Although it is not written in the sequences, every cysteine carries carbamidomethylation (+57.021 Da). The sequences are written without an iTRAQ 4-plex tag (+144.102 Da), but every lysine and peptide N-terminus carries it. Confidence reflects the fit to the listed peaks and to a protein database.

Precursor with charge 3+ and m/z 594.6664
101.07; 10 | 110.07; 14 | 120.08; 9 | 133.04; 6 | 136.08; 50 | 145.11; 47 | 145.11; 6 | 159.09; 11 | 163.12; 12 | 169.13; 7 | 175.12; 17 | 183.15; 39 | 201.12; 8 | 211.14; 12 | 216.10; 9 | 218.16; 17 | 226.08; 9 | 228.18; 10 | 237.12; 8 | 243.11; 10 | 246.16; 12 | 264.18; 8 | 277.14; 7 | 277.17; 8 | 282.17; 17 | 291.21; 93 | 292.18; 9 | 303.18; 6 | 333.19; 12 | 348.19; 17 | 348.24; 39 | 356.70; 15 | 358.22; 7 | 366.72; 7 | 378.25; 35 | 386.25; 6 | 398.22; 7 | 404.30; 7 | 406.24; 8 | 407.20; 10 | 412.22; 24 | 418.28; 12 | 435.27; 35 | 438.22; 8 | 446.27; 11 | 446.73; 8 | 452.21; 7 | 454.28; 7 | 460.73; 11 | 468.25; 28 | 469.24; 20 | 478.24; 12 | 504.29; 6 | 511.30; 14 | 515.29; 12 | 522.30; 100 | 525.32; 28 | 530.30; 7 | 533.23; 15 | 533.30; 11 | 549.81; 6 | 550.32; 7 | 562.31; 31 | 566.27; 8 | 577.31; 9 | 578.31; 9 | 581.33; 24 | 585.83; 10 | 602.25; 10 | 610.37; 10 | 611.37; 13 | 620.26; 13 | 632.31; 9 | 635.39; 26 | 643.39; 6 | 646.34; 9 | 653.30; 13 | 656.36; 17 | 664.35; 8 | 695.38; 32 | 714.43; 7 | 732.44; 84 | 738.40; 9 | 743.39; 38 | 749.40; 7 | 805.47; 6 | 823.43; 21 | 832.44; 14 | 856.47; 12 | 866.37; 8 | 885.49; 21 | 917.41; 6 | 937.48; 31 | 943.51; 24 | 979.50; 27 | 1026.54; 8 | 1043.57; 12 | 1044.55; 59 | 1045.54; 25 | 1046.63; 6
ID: HWLNQNLPISSGK
Est. probability: 99%
PTMs: only the fixed ones
Error: -3.0 ppm
Intensity explained: 41%
Bond coverage: 12 of 12
From protein: 3-mercaptopyruvate sulfurtransferase (Mpst, Q99J99)
Protein positions: 134-146
Protein's organism: Mus musculus
Residues the ladder does not order: none
Peaks accounted for: 522.30 [y4], 291.21 [y1], 732.44 [y6], 145.11 [tag ion], 348.24 [y2], 435.27 [y3], 695.38 [b4], 937.48 [b6], 468.25 [b2], 635.39 [y5], 412.22 [b5^2], 581.33 [b3], 823.43 [b5], 469.24 [b6^2], 348.19 [b4^2], 282.17 [b1], 110.07 [immonium H], 460.73 [b6-NH3^2], 159.09 [immonium W], 101.07 [immonium Q], 366.72 [y6^2], 714.43 [y6-H2O], 504.29 [y4-H2O]

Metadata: Sample source (organism): Mus musculus. Sample conditions: material: sperm; itraq mix: Cmtm4 knockout and wild type. The proteins underwent trypsin digestion. Note that the instrument was Q Exactive.